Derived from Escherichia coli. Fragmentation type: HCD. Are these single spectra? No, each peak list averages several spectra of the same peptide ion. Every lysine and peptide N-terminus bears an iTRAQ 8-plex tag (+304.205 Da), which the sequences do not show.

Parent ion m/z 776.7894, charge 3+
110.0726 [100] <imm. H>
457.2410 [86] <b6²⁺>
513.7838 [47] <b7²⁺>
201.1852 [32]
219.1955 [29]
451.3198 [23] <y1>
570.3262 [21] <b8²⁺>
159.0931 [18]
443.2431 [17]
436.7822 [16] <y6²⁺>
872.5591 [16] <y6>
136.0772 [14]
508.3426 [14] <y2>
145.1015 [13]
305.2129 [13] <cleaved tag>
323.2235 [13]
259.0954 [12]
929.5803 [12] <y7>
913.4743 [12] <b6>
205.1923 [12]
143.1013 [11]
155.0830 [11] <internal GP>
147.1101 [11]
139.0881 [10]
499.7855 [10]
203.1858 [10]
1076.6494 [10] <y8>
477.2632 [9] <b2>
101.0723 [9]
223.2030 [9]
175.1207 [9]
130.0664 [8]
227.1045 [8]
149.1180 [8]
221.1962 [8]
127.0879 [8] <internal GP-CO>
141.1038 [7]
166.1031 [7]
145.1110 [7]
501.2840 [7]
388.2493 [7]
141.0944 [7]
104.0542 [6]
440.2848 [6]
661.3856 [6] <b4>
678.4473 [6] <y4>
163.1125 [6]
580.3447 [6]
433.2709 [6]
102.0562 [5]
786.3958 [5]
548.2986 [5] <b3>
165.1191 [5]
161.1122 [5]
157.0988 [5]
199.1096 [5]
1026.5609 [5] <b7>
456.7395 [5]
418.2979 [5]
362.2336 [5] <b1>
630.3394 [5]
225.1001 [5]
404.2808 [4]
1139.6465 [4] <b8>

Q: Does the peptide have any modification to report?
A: No, none.

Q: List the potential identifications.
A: GDALDHLLIFGPPGLGK
Confidence in the match: secure, 99%

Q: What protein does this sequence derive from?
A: Holliday junction branch migration complex subunit RuvB (ruvB, P0A812), residues 52 to 68.

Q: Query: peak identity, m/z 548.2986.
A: What appears at m/z 548.2986 is b3, namely the first 3 residues (GDA), charge 1+.

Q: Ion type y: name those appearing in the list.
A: y1, y2, y4, y6, y7 and y8.